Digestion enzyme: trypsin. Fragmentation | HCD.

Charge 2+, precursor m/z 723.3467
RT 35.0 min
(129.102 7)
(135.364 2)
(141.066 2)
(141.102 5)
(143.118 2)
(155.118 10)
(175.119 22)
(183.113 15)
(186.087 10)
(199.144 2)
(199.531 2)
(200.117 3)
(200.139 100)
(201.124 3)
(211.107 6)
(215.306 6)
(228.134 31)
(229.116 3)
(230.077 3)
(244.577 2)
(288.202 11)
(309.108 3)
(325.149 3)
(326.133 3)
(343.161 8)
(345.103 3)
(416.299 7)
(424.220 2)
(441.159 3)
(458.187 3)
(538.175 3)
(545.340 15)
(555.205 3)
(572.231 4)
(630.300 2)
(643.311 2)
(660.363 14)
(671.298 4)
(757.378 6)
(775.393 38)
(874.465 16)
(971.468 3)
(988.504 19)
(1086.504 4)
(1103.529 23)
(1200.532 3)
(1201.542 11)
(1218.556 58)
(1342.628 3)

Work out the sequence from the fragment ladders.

The precursor at m/z 723.3467 with charge 2+ has a neutral mass of 1444.679 Da.

Take water plus a proton (19.018) as the start and read the y series from the C-terminus:
y1 175.119: +156.101 = R
y2 288.202: +113.083 = L/I
y3 416.299: +128.097 = K
y4 545.340: +129.041 = E
y5 660.363: +115.023 = D
y6 775.393: +115.030 = D
y7 874.465: +99.072 = V
y8 988.504: +114.039 = N
y9 1103.529: +115.025 = D
y10 1218.556: +115.027 = D
The gap from the last y ion to the whole peptide (MH+) is 227.13, which corresponds to perhaps A + R, or L/I + N, or Q + V (order unknown)

b fragments, read from the N-terminus, starting with one proton (1.007):
b2 228.134: +227.127 = perhaps A + R, or L/I + N, or Q + V (order unknown)
b3 343.161: +115.027 = D
b4 458.187: +115.026 = D
b5 572.231: +114.044 = N
b6 671.298: +99.067 = V

Partial sequence: [gap 227.127]DDNVDDEKLR. L stands for leucine or isoleucine, which have the same mass.

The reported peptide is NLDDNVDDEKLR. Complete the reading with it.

- NL: calculated 227.127, observed 227.127
The peptide's calculated mass is 1444.679 Da.

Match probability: 99%
What each peak is: 175.119 = y1, 200.139 = a2, 201.124 = internal LD-CO, 211.107 = b2-NH3, 228.134 = b2, 229.116 = internal LD, 230.077 = internal DN, 288.202 = y2, 325.149 = b3-H2O, 326.133 = b3-NH3, 343.161 = b3, 345.103 = internal DDN, 416.299 = y3, 441.159 = b4-NH3, 458.187 = b4, 545.340 = y4, 555.205 = b5-NH3, 572.231 = b5, 660.363 = y5, 671.298 = b6, 757.378 = y6-H2O, 775.393 = y6, 874.465 = y7, 988.504 = y8, 1086.504 = y9-NH3, 1103.529 = y9, 1201.542 = y10-NH3, 1218.556 = y10